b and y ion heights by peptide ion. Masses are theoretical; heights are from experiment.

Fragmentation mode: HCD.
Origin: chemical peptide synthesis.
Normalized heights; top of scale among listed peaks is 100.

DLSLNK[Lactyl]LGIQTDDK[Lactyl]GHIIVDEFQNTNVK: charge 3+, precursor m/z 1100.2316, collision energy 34
[147.113:100] (y1)
[316.150:96] (b3)
[229.118:94] (b2)
[1278.651:92] (y22++)
[1306.664:89] (y11)
[1094.511:82] (y9)
[543.277:59] (b5)
[1193.580:50] (y10)
[1193.598:50] (y20++)
[979.484:48] (y8)
[360.224:48] (y3)
[850.442:46] (y7)
[743.375:42] (b13++)
[743.393:42] (b6)

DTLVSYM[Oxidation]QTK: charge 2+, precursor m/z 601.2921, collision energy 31
[773.350:100] (y6)
[217.082:44] (b2)
[330.166:36] (b3)
[872.418:35] (y7)
[147.113:32] (y1)
[523.254:13] (y4)
[686.318:12] (y5)
[429.234:7] (b4)
[376.219:4] (y3)
[248.160:4] (y2)
[516.266:3] (b5)
[493.255:2] (y8++)
[826.365:1] (b7)
[679.330:1] (b6)

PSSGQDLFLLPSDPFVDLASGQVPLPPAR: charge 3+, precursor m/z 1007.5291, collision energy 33
[945.468:100] (b9)
[650.398:80] (y6)
[440.262:67] (y4)
[1021.579:39] (y10)
[1092.616:32] (y11)
[934.547:29] (y9)
[1058.552:25] (b10)
[1320.727:21] (y13)
[175.119:14] (y1)
[572.231:14] (b6)
[749.467:14] (y7)
[832.384:13] (b8)
[272.124:11] (b3)
[1205.700:10] (y12)
[685.315:10] (b7)
[457.204:8] (b5)
[1357.663:7] (b13)
[877.525:5] (y8)
[343.209:5] (y3)
[185.092:5] (b2)
[1419.795:4] (y14)
[511.293:2] (y10++)

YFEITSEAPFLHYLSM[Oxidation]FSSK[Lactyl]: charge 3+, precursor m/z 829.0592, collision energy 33
[311.139:100] (b2)
[440.182:67] (b3)
[966.956:25] (y16++)
[916.432:14] (y15++)
[772.876:14] (y12++)
[110.071:10] (y1++)
[1544.745:8] (y12)
[1023.498:7] (y17++)
[718.348:7] (b12++)
[872.916:5] (y14++)
[553.266:3] (b4)
[1088.019:3] (y18++)
[899.938:3] (b15++)
[687.302:2] (y5)

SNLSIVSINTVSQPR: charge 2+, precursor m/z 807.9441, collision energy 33
[1100.606:100] (y10)
[1001.537:96] (y9)
[202.082:53] (b2)
[801.421:40] (y7)
[1300.722:34] (y12)
[1213.690:25] (y11)
[272.172:22] (y2)
[914.505:22] (y8)
[315.166:18] (b3)
[487.262:15] (y4)
[402.198:14] (b4)
[175.119:11] (y1)
[687.378:10] (y6)
[586.331:6] (y5)
[515.282:5] (b5)
[400.230:4] (y3)
[614.351:4] (b6)
[1413.806:3] (y13)
[701.383:1] (b7)